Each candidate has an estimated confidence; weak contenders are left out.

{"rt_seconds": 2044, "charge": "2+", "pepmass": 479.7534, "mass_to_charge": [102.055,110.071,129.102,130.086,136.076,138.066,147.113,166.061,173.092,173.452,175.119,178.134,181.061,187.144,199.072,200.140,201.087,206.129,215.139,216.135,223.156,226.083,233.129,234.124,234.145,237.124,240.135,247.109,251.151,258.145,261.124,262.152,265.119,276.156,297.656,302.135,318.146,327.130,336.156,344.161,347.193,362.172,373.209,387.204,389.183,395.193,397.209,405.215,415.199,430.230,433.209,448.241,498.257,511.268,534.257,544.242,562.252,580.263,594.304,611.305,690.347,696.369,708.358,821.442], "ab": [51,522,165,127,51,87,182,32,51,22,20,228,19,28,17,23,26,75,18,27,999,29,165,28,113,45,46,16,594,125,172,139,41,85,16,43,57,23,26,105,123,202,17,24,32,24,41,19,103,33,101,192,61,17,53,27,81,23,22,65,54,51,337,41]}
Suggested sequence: HLPYTAEK - near certain
Modified residues: none | Calculated monoisotopic mass: 957.4920 Da | Share of listed intensity explained: 77% | Cleavages seen: 7 of 7 | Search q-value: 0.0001 | From protein: 4-phosphoerythronate dehydrogenase (pdxB, D5RE86) | Position in protein: 122-129 | Measured neutral mass: 957.492 Da | Residues the ladder does not order: none
Fragment matches:
| m/z | ion |
|---|---|
| 223.156 | a2 |
| 251.151 | b2 |
| 110.071 | H immonium |
| 708.358 | y6 |
| 362.172 | internal PYT |
| 448.241 | y4 |
| 147.113 | y1 |
| 261.124 | internal PY |
| 129.102 | y1-H2O |
| 233.129 | internal PY-CO |
| 130.086 | y1-NH3 |
| 258.145 | y2-H2O |
| 347.193 | y3 |
| 344.161 | internal PYT-H2O |
| 433.209 | internal PYTA |
| 276.156 | y2 |
| 562.252 | internal PYTAE |
| 611.305 | y5 |
| 318.146 | internal YTA-H2O |
| 690.347 | y6-H2O |
| 173.092 | internal TA |
| 102.055 | E immonium |
| 136.076 | Y immonium |
| 237.124 | internal YT-CO |
| 302.135 | internal TAE |
| 821.442 | y7 |
| 265.119 | internal YT |
| 430.230 | y4-H2O |
| 336.156 | internal YTA |
| 201.087 | internal AE |
| 594.304 | b5-H2O |
| 511.268 | b4 |
| 247.109 | internal YT-H2O |
| 297.656 | b5-H2O^2 |

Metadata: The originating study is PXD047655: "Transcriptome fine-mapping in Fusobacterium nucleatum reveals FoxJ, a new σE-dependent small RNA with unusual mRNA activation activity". Sample species: Fusobacterium nucleatum subsp. nucleatum ATCC 23726. Conditions of this sample: strain: ATCC 23726; material: cells; genome: NZ_CP028109.1. Proteolytic enzyme: trypsin. Setup: Orbitrap Fusion, HCD.